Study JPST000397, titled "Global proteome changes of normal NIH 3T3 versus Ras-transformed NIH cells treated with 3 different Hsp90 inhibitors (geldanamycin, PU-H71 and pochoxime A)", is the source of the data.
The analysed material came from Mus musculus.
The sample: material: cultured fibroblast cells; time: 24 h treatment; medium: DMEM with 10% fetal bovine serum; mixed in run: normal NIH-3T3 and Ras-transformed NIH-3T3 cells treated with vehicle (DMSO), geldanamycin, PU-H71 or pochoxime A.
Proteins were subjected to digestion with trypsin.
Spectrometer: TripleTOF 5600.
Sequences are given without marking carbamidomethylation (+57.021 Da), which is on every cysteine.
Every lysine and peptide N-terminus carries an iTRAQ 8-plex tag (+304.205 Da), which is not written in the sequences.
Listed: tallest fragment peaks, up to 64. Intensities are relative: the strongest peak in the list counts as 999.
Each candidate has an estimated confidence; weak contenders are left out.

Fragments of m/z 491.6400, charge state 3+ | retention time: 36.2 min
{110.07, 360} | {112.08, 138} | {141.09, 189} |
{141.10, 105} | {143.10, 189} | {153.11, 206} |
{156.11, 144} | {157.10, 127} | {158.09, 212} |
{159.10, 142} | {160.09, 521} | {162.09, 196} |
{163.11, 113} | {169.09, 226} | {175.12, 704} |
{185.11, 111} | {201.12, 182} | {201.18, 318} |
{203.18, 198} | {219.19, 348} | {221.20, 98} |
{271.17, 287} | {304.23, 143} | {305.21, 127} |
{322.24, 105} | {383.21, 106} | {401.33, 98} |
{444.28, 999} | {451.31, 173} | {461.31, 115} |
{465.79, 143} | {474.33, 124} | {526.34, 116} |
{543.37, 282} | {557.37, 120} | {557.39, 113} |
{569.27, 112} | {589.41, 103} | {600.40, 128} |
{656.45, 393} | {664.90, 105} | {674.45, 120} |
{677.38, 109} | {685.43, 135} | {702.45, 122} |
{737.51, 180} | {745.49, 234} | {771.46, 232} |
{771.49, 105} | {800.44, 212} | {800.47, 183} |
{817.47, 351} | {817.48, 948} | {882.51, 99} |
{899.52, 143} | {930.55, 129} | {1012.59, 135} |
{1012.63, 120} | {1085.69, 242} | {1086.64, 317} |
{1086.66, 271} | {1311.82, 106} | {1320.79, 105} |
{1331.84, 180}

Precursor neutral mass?
1471.898 Da, calculated as (m/z − 1.00728) × 3.

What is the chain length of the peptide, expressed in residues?
Number of residues: 10.

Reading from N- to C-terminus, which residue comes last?
Residue: arginine (R).

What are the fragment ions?
112.08: R-NH3 immonium
158.09: y1-NH3
175.12: y1
271.17: y2-NH3
444.28: y4
461.31: b1
465.79: b5 2+
526.34: y5-NH3
543.37: y5
557.37: b2-NH3
656.45: y6
674.45: a3
685.43: b3-NH3
702.45: b3
771.46: y7
800.44: b4-NH3
817.48: b4
882.51: y8-NH3
899.52: y8
930.55: b5
1012.59: b6-NH3
1012.63: y9
1086.66: b7

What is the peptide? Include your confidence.
RIQDIVGVLR - 99%

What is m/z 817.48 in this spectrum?
m/z 817.48 represents b4, namely the first 4 residues (RIQD), charge 1+.

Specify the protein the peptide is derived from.
28S rRNA (cytosine-C(5))-methyltransferase (Nop2, Q922K7), residues 227 to 236.

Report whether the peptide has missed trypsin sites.
Cleavage did not occur after R1; the total is 1.

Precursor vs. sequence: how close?
The theoretical m/z is 491.6453, which gives an error of -10.8 ppm.